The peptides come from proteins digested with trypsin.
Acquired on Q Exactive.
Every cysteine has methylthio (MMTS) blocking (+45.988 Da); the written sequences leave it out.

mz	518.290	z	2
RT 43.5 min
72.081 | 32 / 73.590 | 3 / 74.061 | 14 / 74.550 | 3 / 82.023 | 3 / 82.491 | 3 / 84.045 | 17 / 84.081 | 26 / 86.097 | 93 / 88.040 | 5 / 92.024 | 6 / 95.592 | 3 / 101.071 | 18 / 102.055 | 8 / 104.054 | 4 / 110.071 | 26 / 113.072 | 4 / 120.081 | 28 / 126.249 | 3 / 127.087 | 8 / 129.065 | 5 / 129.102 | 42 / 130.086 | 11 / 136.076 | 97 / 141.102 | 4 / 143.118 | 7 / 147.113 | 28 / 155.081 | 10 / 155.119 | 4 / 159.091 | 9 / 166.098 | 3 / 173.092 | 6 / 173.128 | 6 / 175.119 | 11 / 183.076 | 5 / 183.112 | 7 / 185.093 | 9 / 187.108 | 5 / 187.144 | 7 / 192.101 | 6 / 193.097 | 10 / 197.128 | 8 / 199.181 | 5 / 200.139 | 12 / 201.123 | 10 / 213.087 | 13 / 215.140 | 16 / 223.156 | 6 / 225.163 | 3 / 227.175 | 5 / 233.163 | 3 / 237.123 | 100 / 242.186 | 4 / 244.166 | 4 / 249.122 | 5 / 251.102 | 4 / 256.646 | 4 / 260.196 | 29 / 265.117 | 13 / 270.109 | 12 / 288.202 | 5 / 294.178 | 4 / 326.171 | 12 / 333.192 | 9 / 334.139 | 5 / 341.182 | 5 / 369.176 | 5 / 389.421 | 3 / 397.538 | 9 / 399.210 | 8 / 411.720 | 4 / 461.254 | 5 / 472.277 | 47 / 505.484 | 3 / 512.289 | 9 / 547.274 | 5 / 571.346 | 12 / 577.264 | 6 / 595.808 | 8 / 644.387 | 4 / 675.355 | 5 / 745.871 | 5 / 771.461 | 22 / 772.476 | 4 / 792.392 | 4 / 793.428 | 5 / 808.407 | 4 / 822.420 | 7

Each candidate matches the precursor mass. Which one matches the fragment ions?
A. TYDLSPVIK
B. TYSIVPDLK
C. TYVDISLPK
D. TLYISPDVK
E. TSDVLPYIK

Candidate B. Ion matches (b and y): 4 for A, 6 for B, 4 for C, 2 for D and 2 for E.

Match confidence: almost certain, 99%
Annotation: y1 = 147.113, y2 = 260.196, y4 = 472.277, y5 = 571.346, y7 = 771.461, b2 = 265.117, y1-H2O = 129.102, y1-NH3 = 130.086, y2-H2O = 242.186, b3-H2O = 334.139, a1 = 74.061, a2 = 237.123, int SI-CO = 173.128, int SI-H2O = 183.112, int PD-CO = 185.093, int VP = 197.128, int SI = 201.123, int PD = 213.087, int YS = 251.102, int PDL = 326.171, imm V = 72.081, imm K-NH3 = 84.081, imm L/I = 86.097, imm D = 88.040, imm Y = 136.076